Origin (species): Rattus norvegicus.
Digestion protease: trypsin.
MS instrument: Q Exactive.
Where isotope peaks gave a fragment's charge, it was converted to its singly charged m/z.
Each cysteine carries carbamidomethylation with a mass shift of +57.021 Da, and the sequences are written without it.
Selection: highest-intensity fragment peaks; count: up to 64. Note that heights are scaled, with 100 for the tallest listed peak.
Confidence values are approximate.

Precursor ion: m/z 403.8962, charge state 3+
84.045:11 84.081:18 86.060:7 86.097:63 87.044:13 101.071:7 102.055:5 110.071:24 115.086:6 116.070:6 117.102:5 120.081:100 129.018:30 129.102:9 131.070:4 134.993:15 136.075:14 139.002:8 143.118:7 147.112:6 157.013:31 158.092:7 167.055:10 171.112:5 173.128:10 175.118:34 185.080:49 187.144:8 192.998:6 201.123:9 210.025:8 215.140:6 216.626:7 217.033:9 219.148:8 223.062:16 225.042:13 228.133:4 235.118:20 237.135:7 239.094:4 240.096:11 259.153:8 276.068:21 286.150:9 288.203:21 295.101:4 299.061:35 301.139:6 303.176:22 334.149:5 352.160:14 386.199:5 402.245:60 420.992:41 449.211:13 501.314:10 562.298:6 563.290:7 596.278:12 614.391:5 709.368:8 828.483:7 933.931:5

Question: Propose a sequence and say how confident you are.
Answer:
* FPHVDLVVQR - 0.99

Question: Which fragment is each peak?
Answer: y1 +R = 175.118, y2 +Q = 303.176, y3 +V = 402.245, y4 +V = 501.314, y5 +L = 614.391, y7 +VD = 828.483, b5 = 596.278, b6 +L = 709.368, y1-NH3 = 158.092, y2-NH3 = 286.150, internal HVD = 352.160, internal PHVD = 449.211, internal PHVDL = 562.298, imm Q-NH3 = 84.045, imm L/I = 86.097, imm Q = 101.071, imm H = 110.071, imm F = 120.081

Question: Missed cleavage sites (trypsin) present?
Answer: None.

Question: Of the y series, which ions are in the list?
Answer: y1, y2, y3, y4, y5 and y7.

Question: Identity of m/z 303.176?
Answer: m/z 303.176 is due to y2, that is, the last 2 residues (QR), charge 1+.